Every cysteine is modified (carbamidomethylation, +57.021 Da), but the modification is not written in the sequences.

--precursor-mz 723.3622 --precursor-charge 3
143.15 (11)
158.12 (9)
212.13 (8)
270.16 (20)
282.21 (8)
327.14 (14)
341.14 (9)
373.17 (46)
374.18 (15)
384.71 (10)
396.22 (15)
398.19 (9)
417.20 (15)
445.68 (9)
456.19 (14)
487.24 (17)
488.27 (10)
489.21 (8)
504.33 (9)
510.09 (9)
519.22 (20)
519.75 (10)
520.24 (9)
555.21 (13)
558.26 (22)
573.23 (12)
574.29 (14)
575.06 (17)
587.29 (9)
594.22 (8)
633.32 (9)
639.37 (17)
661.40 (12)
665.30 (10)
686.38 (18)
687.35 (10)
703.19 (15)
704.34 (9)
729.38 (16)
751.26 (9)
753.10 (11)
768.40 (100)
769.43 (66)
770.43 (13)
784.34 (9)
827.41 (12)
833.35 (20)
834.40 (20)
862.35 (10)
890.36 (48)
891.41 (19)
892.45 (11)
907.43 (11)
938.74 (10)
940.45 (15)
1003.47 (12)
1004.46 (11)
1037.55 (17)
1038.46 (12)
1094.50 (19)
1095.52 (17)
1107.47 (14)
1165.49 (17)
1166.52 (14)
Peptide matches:
- IPQM(ox)TVM(ox)GIAGPGDPLANPEK	almost certain
Modifications: oxidation on M4 and oxidation on M7 | Calculated mass: 2167.0653 Da | Mass error: -0.3 ppm | Share of listed intensity explained: 46% | Source protein: FeMo cofactor biosynthesis protein NifB (Tery_4133, Q10X83) | Protein's organism: Trichodesmium erythraeum | Observed mass: 2167.065 Da
Fragment assignments:
373.17 y3
487.24 y4
558.26 y5
768.40 y7
384.71 y7++
940.45 y9
1037.55 y10
519.22 y10++
1094.50 y11
1165.49 y12
587.29 b5
686.38 b6
833.35 b7
890.36 b8
1003.47 b9
862.35 a8
374.18 y3 iso1
891.41 b8 iso1
1038.46 y10 iso1
1095.52 y11 iso1
1166.52 y12 iso1

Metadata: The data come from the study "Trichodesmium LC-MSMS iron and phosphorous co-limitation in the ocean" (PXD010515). organism=Trichodesmium erythraeum IMS101. Experimental condition: strain: IMS101. The protease here was trypsin. Mass spectrometer used: Orbitrap Fusion. Low-resolution MS/MS; allow 0.5 m/z on fragment masses.